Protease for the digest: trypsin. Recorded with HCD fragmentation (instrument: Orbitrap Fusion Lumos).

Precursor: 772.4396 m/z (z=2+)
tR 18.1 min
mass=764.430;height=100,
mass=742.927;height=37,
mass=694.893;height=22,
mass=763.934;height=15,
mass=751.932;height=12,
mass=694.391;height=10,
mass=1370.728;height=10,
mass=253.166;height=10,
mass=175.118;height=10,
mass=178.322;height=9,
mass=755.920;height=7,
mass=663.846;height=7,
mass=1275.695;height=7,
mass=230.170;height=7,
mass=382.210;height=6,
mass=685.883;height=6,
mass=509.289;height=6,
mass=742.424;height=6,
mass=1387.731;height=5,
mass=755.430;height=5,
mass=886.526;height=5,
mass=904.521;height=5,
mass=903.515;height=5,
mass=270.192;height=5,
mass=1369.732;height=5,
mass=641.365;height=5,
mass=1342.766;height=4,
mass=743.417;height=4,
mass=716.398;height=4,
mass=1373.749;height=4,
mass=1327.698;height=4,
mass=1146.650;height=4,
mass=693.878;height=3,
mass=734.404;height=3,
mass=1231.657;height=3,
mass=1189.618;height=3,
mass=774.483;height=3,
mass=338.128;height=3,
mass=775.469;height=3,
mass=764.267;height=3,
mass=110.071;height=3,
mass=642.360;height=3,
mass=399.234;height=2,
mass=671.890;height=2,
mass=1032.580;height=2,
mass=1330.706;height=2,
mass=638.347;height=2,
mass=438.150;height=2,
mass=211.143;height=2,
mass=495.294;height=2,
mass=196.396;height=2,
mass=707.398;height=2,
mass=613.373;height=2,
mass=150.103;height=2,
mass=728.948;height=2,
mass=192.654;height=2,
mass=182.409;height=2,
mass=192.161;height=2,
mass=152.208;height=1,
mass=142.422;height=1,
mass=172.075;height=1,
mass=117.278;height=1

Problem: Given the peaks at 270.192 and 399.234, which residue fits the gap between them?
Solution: It works out to 129.042, which fits glutamate (E) (residue mass 129.043).

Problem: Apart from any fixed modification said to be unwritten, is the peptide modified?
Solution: Yes, report a TMT 6/10/11-plex tag on K9.

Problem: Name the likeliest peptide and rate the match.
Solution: LREIEENQK[TMT6plex]R
ID confidence: 99%

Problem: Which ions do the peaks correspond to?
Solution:
  175.118 y1
  774.483 y4
  903.515 y5
  1032.580 y6
  270.192 b2
  399.234 b3
  641.365 b5
  707.398 y9-NH3++
  253.166 b2-NH3
  382.210 b3-NH3
  495.294 b4-NH3
  763.934 p-NH3++
  230.170 tag ion
  904.521 y5 isotope

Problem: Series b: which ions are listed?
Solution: b2, b3 and b5.

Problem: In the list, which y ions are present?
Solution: y1, y4, y5 and y6.